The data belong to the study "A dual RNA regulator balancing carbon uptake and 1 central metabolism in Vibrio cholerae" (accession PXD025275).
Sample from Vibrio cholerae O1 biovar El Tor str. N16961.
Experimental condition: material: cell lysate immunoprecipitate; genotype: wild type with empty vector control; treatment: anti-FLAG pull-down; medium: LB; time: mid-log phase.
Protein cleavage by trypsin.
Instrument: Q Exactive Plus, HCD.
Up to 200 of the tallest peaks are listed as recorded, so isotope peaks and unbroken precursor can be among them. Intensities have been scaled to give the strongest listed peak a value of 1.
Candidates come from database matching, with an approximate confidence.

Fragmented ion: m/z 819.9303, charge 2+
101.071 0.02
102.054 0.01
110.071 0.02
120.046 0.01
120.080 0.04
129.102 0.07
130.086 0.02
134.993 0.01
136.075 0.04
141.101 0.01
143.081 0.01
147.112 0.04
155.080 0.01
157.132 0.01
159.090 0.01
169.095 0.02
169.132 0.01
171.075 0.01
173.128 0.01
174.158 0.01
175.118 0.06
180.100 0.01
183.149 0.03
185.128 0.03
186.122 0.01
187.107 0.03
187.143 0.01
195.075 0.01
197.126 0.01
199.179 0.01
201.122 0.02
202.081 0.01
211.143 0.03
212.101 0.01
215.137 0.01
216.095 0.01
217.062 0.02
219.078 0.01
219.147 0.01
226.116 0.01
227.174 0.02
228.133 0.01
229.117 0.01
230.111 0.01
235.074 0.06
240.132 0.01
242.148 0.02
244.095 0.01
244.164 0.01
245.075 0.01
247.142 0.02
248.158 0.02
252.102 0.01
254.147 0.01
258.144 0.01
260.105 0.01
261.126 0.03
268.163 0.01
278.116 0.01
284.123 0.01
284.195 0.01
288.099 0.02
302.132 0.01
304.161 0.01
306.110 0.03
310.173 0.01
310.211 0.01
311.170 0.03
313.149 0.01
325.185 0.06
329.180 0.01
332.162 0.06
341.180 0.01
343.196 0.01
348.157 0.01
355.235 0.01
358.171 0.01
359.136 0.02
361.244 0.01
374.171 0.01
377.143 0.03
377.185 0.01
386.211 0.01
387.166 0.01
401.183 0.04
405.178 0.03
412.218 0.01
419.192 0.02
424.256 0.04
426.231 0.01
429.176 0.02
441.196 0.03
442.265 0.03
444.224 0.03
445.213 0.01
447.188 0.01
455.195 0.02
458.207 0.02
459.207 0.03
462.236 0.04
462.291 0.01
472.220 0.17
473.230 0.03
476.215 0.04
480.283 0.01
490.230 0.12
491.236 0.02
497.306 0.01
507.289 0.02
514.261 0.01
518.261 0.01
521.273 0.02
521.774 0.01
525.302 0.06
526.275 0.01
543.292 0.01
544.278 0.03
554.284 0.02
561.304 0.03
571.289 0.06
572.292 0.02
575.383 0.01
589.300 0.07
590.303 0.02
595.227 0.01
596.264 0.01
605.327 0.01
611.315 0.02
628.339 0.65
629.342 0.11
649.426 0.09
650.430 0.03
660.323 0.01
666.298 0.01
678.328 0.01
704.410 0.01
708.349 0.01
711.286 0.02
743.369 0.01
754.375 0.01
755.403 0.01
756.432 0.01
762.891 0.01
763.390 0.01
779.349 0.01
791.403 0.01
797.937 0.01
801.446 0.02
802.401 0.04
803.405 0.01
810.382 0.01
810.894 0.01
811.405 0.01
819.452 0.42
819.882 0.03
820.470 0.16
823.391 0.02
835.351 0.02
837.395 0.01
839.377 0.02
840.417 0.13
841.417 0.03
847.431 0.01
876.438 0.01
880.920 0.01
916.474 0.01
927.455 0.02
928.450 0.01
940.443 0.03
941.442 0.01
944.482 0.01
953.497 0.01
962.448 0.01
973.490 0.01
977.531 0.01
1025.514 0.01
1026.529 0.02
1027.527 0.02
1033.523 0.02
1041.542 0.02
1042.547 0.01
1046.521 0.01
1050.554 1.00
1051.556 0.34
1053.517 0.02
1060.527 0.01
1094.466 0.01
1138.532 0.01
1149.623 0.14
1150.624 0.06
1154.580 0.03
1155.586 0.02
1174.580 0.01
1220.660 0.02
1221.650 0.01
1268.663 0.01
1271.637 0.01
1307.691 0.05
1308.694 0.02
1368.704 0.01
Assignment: ALM(+15.99)SAVPIPDPNIER
Confidence: 0.99
Formula: C71H119N19O23S
Theoretical neutral mass: 1637.8447 Da
Precursor mass error: +0.8 ppm
Intensity explained: 59%
Organism: Vibrio cholerae
Neutral mass: 1637.846 Da
Order taken from the database: A1-L2, P11-I13
What each peak is: 1050.554 (y9); 628.339 (y5); 1051.556 (y9 iso1); 472.220 (b5-H2O); 1149.623 (y10); 840.417 (y7); 490.230 (b5); 629.342 (y5 iso1); 589.300 (b6); 525.302 (b6-CH4SO); 571.289 (b6-H2O); 332.162 (b3); 325.185 (int. PNI); 175.118 (y1); 1150.624 (y10 iso1); 235.074 (int. M(+15.99)S); 1307.691 (y12); 462.236 (a5); 401.183 (b4-H2O); 405.178 (int. M(+15.99)SAV); 306.110 (int. M(+15.99)SA); 561.304 (a6); 841.417 (y7 iso1); 211.143 (int. PI); 261.126 (int. LM(+15.99)); 185.128 (b2); 183.149 (int. PI-CO); 1220.660 (y11); 1308.694 (y12 iso1); 491.236 (b5 iso1); 419.192 (b4); 217.062 (int. M(+15.99)S-H2O); 823.391 (y7-NH3); 572.292 (b6-H2O iso1); 590.303 (b6 iso1); 611.315 (y5-NH3); 288.099 (int. M(+15.99)SA-H2O); 1033.523 (y9-NH3); 426.231 (b5-CH4SO); 157.132 (a2); 212.101 (int. PN); 953.497 (y8); 197.126 (int. VP); 310.211 (int. VPI); 268.163 (b3-CH4SO); 304.161 (y2); 102.054 (imm(E)); 348.157 (int. LM(+15.99)S); 258.144 (int. SAV); 743.369 (y6); 169.132 (int. VP-CO); 228.133 (int. NI); 240.132 (int. SAV-H2O); 514.261 (y4-NH3)